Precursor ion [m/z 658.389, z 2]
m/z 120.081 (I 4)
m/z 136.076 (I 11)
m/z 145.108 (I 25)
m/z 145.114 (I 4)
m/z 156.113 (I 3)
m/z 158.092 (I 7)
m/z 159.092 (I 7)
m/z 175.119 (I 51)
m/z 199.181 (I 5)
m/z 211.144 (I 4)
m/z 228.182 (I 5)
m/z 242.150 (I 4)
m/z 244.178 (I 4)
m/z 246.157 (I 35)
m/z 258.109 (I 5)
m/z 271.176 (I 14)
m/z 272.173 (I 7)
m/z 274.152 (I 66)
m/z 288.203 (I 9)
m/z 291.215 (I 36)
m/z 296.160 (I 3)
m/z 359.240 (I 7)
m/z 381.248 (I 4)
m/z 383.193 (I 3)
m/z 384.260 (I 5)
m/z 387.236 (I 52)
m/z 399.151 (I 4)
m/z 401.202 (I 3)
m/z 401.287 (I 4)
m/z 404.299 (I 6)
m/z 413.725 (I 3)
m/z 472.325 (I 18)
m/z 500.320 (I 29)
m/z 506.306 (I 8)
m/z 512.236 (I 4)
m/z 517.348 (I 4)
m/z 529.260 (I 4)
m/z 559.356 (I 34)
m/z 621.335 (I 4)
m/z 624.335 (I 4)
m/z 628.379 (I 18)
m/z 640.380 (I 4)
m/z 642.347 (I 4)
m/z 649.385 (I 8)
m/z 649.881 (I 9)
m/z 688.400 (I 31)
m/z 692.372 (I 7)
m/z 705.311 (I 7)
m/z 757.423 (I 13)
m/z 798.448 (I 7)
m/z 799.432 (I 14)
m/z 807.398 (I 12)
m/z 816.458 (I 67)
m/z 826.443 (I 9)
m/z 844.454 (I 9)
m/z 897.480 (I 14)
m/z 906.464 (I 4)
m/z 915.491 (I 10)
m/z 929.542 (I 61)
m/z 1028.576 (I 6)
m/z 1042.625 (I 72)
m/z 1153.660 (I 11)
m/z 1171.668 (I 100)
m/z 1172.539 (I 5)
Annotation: 145.108 (cleaved tag); 158.092 (y1-NH3+); 175.119 (y1+); 242.150 (int. LQ); 246.157 (a1+); 258.109 (int. QE); 271.176 (y2-NH3+); 274.152 (b1+); 288.203 (y2+); 359.240 (a2+); 384.260 (y3-NH3+); 387.236 (b2+); 401.202 (int. ESAL); 401.287 (y3+); 472.325 (y4+); 500.320 (b3+); 559.356 (y5+); 628.379 (b4+); 649.385 (precursor-H2O++); 649.881 (precursor-NH3++); 688.400 (y6+); 757.423 (b5+); 798.448 (y7-H2O+); 799.432 (y7-NH3+); 816.458 (y7+); 826.443 (b6-H2O+); 844.454 (b6+); 897.480 (b7-H2O+); 915.491 (b7+); 929.542 (y8+); 1028.576 (b8+); 1042.625 (y9+)
Peptide: (itraq4)-ELLQESALIR
Match probability: 99%
Close rivals: none
Chemical formula: C55[13C]3H102N15[15N]O18 | Theoretical neutral mass: 1314.7629 Da | Intensity explained: 71% | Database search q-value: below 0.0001 | Protein's organism: Mus musculus | Observed mass: 1314.763 Da | Stretches of unproven order: none

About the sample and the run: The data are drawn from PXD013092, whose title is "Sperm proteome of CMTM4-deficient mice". Sample source (organism): Mus musculus. Experimental condition: material: sperm; itraq mix: Cmtm4 knockout and wild type. Digest: trypsin. Acquired on Q Exactive.